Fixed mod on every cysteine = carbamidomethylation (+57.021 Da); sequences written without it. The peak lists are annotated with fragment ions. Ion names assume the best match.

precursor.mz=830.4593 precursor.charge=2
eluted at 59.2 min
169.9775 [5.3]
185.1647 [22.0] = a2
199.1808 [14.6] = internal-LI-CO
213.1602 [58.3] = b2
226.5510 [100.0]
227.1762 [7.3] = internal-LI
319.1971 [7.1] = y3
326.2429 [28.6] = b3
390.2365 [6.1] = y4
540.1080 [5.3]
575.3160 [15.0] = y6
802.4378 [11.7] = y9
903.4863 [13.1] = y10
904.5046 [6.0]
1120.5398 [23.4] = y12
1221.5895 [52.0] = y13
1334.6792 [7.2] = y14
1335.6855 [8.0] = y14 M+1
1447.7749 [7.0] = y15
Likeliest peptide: LVLITGCTGGIGQATAK, probability 99%
Formula: C71H126N20O23S | Calculated monoisotopic mass: 1658.9025 Da | Share of listed intensity explained: 71% | Bond coverage: 9 of 16 | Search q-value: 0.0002 | Protein match: NAD-binding protein (FOMPIDRAFT_158748, S8DZD4) | Residues whose order the peaks leave open: L1-V2, G6-C7, G9-I11, G12-Q13, T15-K17

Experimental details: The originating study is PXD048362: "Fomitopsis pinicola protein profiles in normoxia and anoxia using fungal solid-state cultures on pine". The sample is from Fomitopsis pinicola. The digest was prepared with trypsin. MS/MS acquired on Orbitrap Exploris 480.